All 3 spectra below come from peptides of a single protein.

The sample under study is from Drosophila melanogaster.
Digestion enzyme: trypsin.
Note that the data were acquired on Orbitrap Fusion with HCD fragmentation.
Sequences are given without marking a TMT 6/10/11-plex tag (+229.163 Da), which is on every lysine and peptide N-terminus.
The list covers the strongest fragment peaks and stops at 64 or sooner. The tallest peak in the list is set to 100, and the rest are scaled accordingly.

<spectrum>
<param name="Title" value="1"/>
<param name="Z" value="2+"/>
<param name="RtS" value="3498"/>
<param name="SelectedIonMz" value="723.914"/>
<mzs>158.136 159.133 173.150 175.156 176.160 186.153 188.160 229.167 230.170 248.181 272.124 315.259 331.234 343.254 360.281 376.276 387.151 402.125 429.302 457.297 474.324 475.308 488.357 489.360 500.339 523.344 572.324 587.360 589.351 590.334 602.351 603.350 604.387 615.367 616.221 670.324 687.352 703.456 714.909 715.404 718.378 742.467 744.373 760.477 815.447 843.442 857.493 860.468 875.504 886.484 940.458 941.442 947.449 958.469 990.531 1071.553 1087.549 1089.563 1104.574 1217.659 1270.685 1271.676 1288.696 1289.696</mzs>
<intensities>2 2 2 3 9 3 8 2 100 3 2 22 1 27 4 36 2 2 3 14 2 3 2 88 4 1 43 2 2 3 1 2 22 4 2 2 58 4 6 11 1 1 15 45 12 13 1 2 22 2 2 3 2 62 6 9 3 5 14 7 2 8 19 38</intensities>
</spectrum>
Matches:
1. LNDDGVDLK - 0.99
Annotation: [(376.276, "y1 +K"), (489.360, "y2 +L"), (604.387, "y3 +D"), (703.456, "y4 +V"), (760.477, "y5 +G"), (875.504, "y6 +D"), (990.531, "y7 +D"), (1104.574, "y8 +N"), (343.254, "b1 +L"), (457.297, "b2 +N"), (572.324, "b3 +D"), (687.352, "b4 +D"), (744.373, "b5 +G"), (843.442, "b6 +V"), (958.469, "b7 +D"), (1071.553, "b8 +L"), (587.360, "y3-NH3"), (742.467, "y5-H2O"), (857.493, "y6-H2O"), (1087.549, "y8-NH3"), (670.324, "b4-NH3"), (940.458, "b7-H2O"), (941.442, "b7-NH3"), (315.259, "a1"), (429.302, "a2"), (815.447, "a6"), (714.909, "parent-H2O(2+)"), (715.404, "parent-NH3(2+)"), (272.124, "int. DGV"), (387.151, "int. DDGV"), (402.125, "int. NDDG"), (230.170, "intact tag")]

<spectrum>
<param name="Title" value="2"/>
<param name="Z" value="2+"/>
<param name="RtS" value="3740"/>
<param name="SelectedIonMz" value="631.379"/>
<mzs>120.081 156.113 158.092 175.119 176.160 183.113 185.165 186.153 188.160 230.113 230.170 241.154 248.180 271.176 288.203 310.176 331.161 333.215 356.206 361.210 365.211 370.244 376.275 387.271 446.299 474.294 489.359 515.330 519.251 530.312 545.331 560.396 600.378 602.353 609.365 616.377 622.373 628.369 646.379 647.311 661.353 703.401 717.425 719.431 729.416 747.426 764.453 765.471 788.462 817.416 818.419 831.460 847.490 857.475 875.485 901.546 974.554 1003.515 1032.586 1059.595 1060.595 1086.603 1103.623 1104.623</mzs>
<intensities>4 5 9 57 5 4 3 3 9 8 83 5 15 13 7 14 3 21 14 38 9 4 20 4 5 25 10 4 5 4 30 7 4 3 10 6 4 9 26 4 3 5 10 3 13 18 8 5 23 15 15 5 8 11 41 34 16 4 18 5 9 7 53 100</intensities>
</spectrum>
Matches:
1. MLATTQVLR - 0.99
Annotation: [(175.119, "y1 +R"), (288.203, "y2 +L"), (387.271, "y3 +V"), (515.330, "y4 +Q"), (616.377, "y5 +T"), (717.425, "y6 +T"), (788.462, "y7 +A"), (901.546, "y8 +L"), (361.210, "b1 +M"), (474.294, "b2 +L"), (545.331, "b3 +A"), (646.379, "b4 +T"), (747.426, "b5 +T"), (875.485, "b6 +Q"), (974.554, "b7 +V"), (158.092, "y1-NH3"), (271.176, "y2-NH3"), (370.244, "y3-NH3"), (628.369, "b4-H2O"), (729.416, "b5-H2O"), (857.475, "b6-H2O"), (333.215, "a1"), (446.299, "a2"), (719.431, "a5"), (847.490, "a6"), (622.373, "parent-H2O(2+)"), (230.113, "int. TQ"), (331.161, "int. TTQ"), (230.170, "intact tag")]

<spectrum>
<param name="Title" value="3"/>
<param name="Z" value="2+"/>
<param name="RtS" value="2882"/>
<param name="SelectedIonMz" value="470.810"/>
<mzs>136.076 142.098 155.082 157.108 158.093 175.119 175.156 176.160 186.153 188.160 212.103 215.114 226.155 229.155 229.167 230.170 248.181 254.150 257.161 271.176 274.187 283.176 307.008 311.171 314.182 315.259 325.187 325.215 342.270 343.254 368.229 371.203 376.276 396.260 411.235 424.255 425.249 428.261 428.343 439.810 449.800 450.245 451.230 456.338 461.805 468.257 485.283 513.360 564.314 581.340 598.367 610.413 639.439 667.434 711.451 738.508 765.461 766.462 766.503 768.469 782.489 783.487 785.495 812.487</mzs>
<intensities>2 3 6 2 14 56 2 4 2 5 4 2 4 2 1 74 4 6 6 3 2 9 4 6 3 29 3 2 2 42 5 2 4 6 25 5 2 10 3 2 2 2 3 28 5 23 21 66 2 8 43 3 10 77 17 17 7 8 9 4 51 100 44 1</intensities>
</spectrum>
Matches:
1. ILGPGVR - 0.99
Annotation: [(175.119, "y1 +R"), (274.187, "y2 +V"), (428.261, "y4 +PG"), (485.283, "y5 +G"), (598.367, "y6 +L"), (343.254, "b1 +I"), (456.338, "b2 +L"), (513.360, "b3 +G"), (610.413, "b4 +P"), (667.434, "b5 +G"), (766.503, "b6 +V"), (157.108, "y1-H2O"), (158.093, "y1-NH3"), (257.161, "y2-NH3"), (314.182, "y3-NH3"), (411.235, "y4-NH3"), (468.257, "y5-NH3"), (581.340, "y6-NH3"), (315.259, "a1"), (428.343, "a2"), (639.439, "a5"), (738.508, "a6"), (461.805, "parent-H2O(2+)"), (155.082, "int. GP"), (212.103, "int. GPG"), (254.150, "int. PGV"), (311.171, "int. GPGV"), (325.187, "int. LGPG"), (230.170, "intact tag")]

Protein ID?
LD15494p (Dmel\CG6321, Q9VTD9).

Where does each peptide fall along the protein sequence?
LNDDGVDLK (149-157), ILGPGVR (256-262), MLATTQVLR (320-328).

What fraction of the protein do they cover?
The coverage comes to 25 of 418 residues, or 6%.